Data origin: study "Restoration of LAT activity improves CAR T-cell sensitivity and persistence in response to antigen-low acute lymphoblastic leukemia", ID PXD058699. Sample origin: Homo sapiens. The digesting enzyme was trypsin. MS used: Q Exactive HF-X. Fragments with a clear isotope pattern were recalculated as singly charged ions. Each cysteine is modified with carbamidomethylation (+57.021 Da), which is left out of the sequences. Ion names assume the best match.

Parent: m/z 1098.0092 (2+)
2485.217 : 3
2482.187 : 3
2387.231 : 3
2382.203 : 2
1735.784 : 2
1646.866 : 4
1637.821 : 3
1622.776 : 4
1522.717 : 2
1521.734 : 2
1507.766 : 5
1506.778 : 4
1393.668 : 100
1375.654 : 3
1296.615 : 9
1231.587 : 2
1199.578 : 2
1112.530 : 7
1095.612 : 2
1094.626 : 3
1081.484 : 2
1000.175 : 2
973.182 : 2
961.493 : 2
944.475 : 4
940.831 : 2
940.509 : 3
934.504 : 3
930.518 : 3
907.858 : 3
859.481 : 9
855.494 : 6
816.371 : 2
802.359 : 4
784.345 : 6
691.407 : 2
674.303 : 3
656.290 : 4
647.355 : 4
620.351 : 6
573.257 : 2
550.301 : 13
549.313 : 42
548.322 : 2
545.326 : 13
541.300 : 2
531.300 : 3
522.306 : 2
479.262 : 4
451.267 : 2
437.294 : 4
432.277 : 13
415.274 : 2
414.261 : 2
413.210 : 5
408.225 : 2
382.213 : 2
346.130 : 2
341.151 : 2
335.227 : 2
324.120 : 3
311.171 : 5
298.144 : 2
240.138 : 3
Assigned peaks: {"y8": 816.371, "y12": 1112.530, "y13": 1199.578, "y14": 1296.615, "y15": 1393.668, "y16": 1521.734, "y17": 1622.776, "b5": 573.257, "b6": 674.303, "b7": 802.359, "y15-H2O": 1375.654, "b3-H2O": 298.144, "b6-H2O": 656.290, "b7-H2O": 784.345}
Potential peptides:
1. VSEEQTQPPSPAGAGMSTAMGR(+6.02)	probable
Elemental formula: C82[13C]6H145N27O34S2
Monoisotopic mass: 2194.0090 Da
Mass error: -2.3 ppm
Explained intensity: 41%
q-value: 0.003
Species: Homo sapiens
Measured neutral mass: 2194.004 Da